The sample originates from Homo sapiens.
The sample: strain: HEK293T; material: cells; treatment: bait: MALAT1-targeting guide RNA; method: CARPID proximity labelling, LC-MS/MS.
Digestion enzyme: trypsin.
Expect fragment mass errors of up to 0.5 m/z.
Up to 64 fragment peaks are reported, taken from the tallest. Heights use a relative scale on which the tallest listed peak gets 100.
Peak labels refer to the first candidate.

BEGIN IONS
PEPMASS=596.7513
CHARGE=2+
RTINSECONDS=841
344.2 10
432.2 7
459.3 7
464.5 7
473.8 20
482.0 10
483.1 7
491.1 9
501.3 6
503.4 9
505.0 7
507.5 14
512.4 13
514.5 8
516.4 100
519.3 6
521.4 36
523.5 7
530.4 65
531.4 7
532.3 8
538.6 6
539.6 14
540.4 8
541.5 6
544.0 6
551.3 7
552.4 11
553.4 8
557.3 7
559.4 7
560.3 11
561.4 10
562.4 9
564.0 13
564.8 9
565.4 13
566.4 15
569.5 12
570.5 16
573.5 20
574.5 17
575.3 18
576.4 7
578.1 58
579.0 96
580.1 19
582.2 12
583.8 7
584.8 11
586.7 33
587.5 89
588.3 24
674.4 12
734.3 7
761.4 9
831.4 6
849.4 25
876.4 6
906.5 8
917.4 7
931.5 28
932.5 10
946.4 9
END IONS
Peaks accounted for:
344.2,y3
459.3,y4
587.5,y5
674.4,y6
761.4,y7
876.4,y8
432.2,b5
519.3,b6
734.3,b8
849.4,b9
946.4,b10
530.4,b11^2+
501.3,b6-H2O
831.4,b9-H2O
588.3,y5 13C
Top candidate: GGSDDSSKDPID
Confidence: near certain, 99%
Next best: -
Elemental formula: C46H73N13O24 | Calculated mass: 1191.4891 Da | Error: -0.9 ppm | Matched intensity: 26% | Backbone bonds with an ion: 8 of 11 | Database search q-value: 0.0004 | From protein: Poly [ADP-ribose] polymerase 1 (PARP1, P09874) | Protein positions: 780-791 | Order not fixed by the main ion series: G1-D4